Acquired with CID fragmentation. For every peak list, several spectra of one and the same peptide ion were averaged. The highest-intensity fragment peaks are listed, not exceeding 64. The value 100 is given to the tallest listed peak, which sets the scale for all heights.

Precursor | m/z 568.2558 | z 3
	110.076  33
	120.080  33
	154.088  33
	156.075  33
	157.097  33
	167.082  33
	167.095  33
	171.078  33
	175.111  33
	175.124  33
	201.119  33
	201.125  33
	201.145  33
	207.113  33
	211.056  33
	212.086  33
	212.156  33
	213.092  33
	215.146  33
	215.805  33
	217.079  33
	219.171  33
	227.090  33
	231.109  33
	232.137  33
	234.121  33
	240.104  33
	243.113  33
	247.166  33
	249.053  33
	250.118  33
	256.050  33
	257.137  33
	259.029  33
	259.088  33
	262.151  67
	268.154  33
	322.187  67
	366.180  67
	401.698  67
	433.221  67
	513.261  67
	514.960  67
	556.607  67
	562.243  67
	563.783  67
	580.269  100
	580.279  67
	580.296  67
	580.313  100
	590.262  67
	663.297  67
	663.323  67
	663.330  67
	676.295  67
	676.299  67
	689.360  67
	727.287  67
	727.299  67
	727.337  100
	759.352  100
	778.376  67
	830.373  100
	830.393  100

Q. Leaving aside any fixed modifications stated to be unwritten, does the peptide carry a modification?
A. Yes, this peptide carries oxidation on M9.

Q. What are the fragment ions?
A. 175.12 y1 +R; 322.19 y2 +F; 580.27 y4 +EE; 727.30 y5 +M[+15.9949]; 366.18 b3 +DLH; 513.26 b4 +F; 257.14 b4^2; 676.30 b5 +Y; 562.24 b9^2; 433.22 y3-H2O; 759.35 b6-H2O; 830.39 b7-H2O; 201.13 a2; 120.08 F immonium

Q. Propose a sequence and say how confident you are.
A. DLHFYTAQM[+15.9949]EEFR (99%)

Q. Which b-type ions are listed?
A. b3, b4, b5 and b9.